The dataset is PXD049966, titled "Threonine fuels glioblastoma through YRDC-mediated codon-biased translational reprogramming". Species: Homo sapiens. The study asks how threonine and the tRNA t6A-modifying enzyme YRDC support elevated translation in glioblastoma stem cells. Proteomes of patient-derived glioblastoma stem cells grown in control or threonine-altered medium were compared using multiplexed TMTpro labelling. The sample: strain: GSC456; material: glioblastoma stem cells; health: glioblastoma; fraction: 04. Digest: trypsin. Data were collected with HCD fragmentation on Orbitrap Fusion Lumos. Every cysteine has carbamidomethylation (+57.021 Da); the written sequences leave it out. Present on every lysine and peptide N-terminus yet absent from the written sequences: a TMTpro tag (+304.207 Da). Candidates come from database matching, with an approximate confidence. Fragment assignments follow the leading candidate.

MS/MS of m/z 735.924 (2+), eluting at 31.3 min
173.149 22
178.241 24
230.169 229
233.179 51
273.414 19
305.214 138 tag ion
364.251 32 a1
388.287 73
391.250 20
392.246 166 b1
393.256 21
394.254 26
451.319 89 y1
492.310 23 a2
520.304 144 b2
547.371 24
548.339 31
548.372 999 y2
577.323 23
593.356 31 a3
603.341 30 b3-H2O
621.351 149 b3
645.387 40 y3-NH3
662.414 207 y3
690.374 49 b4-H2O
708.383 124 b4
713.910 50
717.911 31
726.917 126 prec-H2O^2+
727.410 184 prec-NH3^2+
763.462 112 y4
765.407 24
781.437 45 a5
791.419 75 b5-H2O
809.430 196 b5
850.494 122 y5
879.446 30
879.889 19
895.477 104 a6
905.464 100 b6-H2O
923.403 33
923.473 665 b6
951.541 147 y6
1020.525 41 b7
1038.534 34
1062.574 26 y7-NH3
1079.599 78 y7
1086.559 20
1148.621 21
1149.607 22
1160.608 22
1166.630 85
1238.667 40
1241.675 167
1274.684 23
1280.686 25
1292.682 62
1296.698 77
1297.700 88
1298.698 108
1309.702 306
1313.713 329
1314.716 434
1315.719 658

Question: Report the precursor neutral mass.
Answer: 1469.833 Da = 2 × (m/z − 1.00728).

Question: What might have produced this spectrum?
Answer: SQTSTNPK
Estimated confidence: 99%
Competing matches: none close